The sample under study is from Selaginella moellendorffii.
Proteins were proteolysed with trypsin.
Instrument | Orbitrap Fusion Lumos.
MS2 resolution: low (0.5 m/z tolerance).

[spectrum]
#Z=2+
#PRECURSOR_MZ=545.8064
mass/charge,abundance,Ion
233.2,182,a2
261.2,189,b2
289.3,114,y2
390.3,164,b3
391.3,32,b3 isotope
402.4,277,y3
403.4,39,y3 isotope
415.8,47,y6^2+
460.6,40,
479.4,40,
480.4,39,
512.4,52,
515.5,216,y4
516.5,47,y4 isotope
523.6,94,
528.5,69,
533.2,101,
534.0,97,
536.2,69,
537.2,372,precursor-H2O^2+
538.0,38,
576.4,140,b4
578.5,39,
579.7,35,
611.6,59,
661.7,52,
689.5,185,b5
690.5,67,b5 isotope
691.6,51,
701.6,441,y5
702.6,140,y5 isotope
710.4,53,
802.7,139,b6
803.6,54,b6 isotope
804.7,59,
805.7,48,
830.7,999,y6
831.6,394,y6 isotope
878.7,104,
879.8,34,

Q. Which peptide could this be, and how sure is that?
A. FIEWILNR - 99%

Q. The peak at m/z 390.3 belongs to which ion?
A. That's b3 at m/z 390.3, in other words the first 3 residues (FIE), charge 1+.